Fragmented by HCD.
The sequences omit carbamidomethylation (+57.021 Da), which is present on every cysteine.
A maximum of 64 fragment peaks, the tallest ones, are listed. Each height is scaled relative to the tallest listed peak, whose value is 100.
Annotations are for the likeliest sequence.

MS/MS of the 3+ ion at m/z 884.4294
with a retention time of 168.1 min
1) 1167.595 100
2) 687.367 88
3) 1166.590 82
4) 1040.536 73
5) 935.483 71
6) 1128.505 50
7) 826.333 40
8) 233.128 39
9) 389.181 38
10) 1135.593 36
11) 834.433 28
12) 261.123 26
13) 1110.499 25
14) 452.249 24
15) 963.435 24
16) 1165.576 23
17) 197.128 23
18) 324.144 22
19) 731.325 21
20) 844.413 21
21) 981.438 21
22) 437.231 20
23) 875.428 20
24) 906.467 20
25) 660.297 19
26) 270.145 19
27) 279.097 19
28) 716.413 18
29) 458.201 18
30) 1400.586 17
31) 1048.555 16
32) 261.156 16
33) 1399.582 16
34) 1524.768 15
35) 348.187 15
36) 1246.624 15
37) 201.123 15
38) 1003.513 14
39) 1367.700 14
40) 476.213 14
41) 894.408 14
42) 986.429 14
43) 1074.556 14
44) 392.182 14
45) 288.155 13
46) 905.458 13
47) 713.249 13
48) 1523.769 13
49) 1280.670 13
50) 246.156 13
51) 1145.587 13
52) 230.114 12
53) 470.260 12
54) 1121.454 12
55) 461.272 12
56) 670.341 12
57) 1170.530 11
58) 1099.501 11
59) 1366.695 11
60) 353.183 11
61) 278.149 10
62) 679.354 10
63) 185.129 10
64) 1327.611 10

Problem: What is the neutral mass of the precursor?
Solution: Neutral mass = 3 × (m/z − 1.00728) = 2650.266 Da.

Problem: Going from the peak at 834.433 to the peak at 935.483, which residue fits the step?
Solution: gap=101.050; residue=threonine (T); residue mass=101.048

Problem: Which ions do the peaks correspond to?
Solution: 261.156 y2; 348.187 y3; 461.272 y4; 687.367 y6; 834.433 y7; 935.483 y8; 1048.555 y9; 1135.593 y10; 1523.769 y13; 324.144 b2; 437.231 b3; 894.408 b7; 981.438 b8; 1128.505 b9; 670.341 y6-NH3; 1246.624 y11-NH3; 1099.501 y19-NH3++; 963.435 b8-H2O; 1110.499 b9-H2O; 389.181 PYQ internal; 476.213 PYQS internal; 1524.768 y13 isotope

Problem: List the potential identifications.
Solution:
1. WHIVDDQSFPYQSITFPELSNK (99%)

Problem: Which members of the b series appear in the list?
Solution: b2, b3, b7, b8 and b9.

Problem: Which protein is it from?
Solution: Beta-hexosaminidase subunit beta (HEXB, P07686), residues 236 to 257.

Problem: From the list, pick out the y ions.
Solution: y2, y3, y4, y6, y7, y8, y9, y10 and y13.

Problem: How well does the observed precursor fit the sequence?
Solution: Since the calculated m/z is 884.4307, the error works out to -1.5 ppm.